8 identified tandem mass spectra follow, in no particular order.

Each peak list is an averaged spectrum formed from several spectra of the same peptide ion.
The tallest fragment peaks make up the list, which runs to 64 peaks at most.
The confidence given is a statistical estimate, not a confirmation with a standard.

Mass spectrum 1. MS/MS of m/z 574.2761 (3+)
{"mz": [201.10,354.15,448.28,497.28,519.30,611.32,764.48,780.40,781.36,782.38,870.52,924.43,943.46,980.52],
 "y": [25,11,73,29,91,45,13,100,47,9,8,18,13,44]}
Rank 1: QQEELLAEFNASDAR
Confidence in the match: 90%
Close rivals: none
Chemical formula: C72H113N21O28 | Explained intensity: 85% | Bond coverage: 4 of 14
Explained peaks: y4 at 448.28; y5 at 519.30; y7 at 780.40; y9 at 980.52; b4-18 at 497.28; b5-17 at 611.32; b8-17 at 924.43; y7 iso1 at 781.36

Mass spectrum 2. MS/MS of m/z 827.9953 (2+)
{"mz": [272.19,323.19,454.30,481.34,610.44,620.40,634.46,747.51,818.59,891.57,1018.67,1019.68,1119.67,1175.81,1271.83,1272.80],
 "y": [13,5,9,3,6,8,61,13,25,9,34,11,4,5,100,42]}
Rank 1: GVNLPGVSIALPAL(+6.02)AEK
Confidence in the match: 90%
Close rivals: none
Chemical formula: C69[13C]6H129N19O22 | Explained intensity: 88% | Bond coverage: 6 of 16
Explained peaks: y6 at 634.46; y7 at 747.51; y8 at 818.59; y10 at 1018.67; y13 at 1271.83; b5 at 481.34; b7-17 at 620.40; b10-17 at 891.57; y10 iso1 at 1019.68; y13 iso1 at 1272.80

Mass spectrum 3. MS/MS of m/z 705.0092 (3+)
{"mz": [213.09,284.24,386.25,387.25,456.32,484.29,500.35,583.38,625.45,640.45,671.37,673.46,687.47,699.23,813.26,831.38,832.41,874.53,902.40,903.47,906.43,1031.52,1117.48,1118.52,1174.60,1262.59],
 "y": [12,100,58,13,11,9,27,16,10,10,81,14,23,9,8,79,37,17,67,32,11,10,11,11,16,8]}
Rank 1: GLLIWGPDSGSQAC(+57.02)GDIGPGR
Confidence in the match: 90%
Close rivals: none
Chemical formula: C90H141N27O30S | Explained intensity: 78% | Bond coverage: 9 of 20
Explained peaks: y4 at 386.25; y7 at 671.37; y8 at 831.38; y9 at 902.40; y11 at 1117.48; y12 at 1174.60; b3 at 284.24; b5 at 583.38; b6 at 640.45; y8-18 at 813.26; y18-18^2 at 906.43; p-18^3 at 699.23; y4 iso1 at 387.25; y8 iso1 at 832.41; y9 iso1 at 903.47

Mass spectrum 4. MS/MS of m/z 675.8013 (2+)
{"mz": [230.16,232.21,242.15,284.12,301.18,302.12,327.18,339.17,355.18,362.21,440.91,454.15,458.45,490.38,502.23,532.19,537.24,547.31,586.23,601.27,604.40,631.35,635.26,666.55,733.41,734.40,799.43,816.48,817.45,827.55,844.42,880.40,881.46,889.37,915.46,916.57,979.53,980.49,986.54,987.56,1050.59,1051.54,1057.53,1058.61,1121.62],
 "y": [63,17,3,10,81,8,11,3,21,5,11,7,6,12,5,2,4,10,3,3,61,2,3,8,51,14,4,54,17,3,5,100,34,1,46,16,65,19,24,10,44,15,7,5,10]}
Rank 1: DNAAVM(+15.99)EGSEVGR
Confidence in the match: 99%
Close rivals: none
Chemical formula: C52H87N17O23S | Explained intensity: 72% | Bond coverage: 8 of 12
Explained peaks: y2 at 232.21; y5 at 547.31; y6 at 604.40; y7 at 733.41; y8 at 880.40; y8^2 at 440.91; y9 at 979.53; y9^2 at 490.38; y10 at 1050.59; y11 at 1121.62; b2 at 230.16; b3 at 301.18; y6-18 at 586.23; b3-17 at 284.12; b4-17 at 355.18; b5-17 at 454.15; b6-17 at 601.27; y7 iso1 at 734.40; y8 iso1 at 881.46; y9 iso1 at 980.49; y10 iso1 at 1051.54

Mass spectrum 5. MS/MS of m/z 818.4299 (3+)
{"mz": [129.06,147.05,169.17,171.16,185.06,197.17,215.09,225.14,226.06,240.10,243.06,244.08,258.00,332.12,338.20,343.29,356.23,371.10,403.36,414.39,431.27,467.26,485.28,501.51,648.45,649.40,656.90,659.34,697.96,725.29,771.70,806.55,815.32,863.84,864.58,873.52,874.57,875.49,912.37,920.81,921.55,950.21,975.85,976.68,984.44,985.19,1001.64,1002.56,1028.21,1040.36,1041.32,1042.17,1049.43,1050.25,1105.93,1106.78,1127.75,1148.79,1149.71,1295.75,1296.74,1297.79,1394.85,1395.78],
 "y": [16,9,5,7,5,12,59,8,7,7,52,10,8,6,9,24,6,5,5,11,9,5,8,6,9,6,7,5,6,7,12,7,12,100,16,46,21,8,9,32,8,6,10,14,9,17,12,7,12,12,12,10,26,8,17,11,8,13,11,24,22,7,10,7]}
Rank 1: ELLEQN(+0.98)PSFVFFKPQSFAPVK
Confidence in the match: 99%
Close rivals: none
Chemical formula: C118H173N25O32 | Explained intensity: 69% | Bond coverage: 16 of 20
Explained peaks: y1 at 147.05; y3 at 343.29; y4 at 414.39; y6 at 648.45; y8 at 873.52; y9 at 1001.64; y9^2 at 501.51; y10 at 1148.79; y11 at 1295.75; y12 at 1394.85; y12^2 at 697.96; y13^2 at 771.70; y14^2 at 815.32; y15^2 at 863.84; y16^2 at 920.81; y17^2 at 985.19; y18^2 at 1049.43; y19^2 at 1105.93; b2 at 243.06; b3 at 356.23; b4 at 485.28; y1-18 at 129.06; b2-18 at 225.14; b3-18 at 338.20; b4-18 at 467.26; a2 at 215.09; y8 iso1 at 874.57; y9 iso1 at 1002.56; y10 iso1 at 1149.71; y11 iso1 at 1296.74; y12 iso1 at 1395.78

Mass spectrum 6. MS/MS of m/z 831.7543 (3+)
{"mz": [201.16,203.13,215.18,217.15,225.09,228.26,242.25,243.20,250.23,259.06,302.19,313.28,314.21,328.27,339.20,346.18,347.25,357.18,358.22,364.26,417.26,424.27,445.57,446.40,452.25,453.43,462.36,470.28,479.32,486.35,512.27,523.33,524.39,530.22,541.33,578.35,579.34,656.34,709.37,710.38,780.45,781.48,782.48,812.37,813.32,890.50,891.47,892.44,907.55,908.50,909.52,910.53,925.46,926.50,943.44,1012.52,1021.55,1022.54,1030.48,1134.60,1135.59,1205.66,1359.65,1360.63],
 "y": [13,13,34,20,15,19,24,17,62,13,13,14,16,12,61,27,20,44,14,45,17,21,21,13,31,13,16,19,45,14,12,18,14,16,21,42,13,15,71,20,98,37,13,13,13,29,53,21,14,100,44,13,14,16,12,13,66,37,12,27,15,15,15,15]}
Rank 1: ELNLADSSLSEEAL(+6.02)IQAMVDNPK
Confidence in the match: 90%
Close rivals: none
Chemical formula: C99[13C]6H175N27O40S | Explained intensity: 24% | Bond coverage: 8 of 22
Explained peaks: y10 at 1134.60; y11 at 1205.66; b3 at 357.18; b4 at 470.28; b5 at 541.33; b6 at 656.34; b9 at 943.44; b10 at 1030.48; b13 at 1359.65; b2-18 at 225.09; b3-18 at 339.20; b5-18 at 523.33; b8-18 at 812.37; b9-18 at 925.46; b9-17 at 926.50; a2 at 215.18; y19^2 or b10-18 at 1012.52; y10 iso1 at 1135.59; b13 iso1 at 1360.63

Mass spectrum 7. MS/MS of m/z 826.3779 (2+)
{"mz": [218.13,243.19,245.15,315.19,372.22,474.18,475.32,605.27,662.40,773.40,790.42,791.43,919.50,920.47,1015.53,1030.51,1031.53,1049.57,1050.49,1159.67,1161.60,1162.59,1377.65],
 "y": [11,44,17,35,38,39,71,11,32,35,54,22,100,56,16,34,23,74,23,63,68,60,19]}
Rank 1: Q(-17.03)YSELEEEWKAEK
Confidence in the match: 90%
Close rivals: none
Chemical formula: C74H106N16O27 | Explained intensity: 55% | Bond coverage: 5 of 12
Explained peaks: y4 at 475.32; y6 at 790.42; y7 at 919.50; y9 at 1161.60; y11 at 1377.65; y6-17 at 773.40; b4-17 at 474.18; y6 iso1 at 791.43; y7 iso1 at 920.47; y9 iso1 at 1162.59

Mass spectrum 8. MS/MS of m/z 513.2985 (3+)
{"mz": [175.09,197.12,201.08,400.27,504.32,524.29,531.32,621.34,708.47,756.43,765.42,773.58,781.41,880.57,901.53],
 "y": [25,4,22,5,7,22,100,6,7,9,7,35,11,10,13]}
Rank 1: KLPQAVQNQGVTVR
Confidence in the match: 90%
Close rivals: none
Chemical formula: C66H116N22O20 | Explained intensity: 77% | Bond coverage: 4 of 13
Explained peaks: y1 at 175.09; y5 at 531.32; y7 at 773.58; y8 at 901.53; b7 at 765.42; b9^2 at 504.32; y7-17 at 756.43; b10-17^2 or b10-18^2 at 524.29

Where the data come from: Taxonomy: Escherichia coli. Precursors were fragmented using HCD. Expect fragment mass errors of up to 0.5 m/z.